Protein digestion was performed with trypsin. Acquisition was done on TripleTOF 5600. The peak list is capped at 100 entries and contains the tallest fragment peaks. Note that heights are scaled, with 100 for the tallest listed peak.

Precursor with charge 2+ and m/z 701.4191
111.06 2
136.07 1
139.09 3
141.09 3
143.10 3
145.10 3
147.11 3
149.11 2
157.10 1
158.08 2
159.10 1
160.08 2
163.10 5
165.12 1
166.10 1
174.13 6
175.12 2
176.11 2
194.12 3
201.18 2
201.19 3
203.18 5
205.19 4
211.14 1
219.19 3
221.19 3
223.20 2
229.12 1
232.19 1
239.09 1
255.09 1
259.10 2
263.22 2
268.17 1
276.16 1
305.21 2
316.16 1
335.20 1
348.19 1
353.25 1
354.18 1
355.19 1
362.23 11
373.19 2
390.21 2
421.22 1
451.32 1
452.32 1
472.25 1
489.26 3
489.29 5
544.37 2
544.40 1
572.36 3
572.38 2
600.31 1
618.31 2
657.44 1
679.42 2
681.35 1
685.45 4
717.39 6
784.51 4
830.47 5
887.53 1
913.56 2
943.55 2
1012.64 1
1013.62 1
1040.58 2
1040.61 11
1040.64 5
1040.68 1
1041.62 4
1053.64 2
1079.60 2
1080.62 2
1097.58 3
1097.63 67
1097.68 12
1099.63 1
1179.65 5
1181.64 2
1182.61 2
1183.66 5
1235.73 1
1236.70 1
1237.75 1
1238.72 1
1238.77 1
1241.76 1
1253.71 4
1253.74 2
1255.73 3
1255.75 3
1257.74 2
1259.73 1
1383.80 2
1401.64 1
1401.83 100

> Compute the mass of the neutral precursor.
The value is 1400.824 Da, the product of (m/z − 1.00728) and 2.

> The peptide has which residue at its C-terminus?
R, that is, arginine.

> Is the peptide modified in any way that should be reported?
Yes. Reportable: an iTRAQ 8-plex tag on the N-terminus.

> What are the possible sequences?
[iTRAQ8plex]-GPLIVEVGGTR 0.99

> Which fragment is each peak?
y1 = 175.12 | y2 = 276.16 | tag ion = 305.21 | y3-NH3 = 316.16 | b1 = 362.23 | y4-NH3 = 373.19 | y4 = 390.21 | y5-NH3 = 472.25 | y5 = 489.29 | a3 = 544.37 | b3 = 572.36 | y6-H2O = 600.31 | y6 = 618.31 | b4 = 685.45 | y7 = 717.39 | b5 = 784.51 | y8 = 830.47 | b6 = 913.56 | y9 = 943.55 | b7 = 1012.64 | y10 = 1040.61 | precursor = 1401.83

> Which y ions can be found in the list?
y1, y2, y4, y5, y6, y7, y8, y9 and y10.

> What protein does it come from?
Fe2+ transport protein (TEU_08885, A0A097QVD3), residues 49 to 59.

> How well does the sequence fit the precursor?
Calculated m/z: 701.4220; error: -4.1 ppm.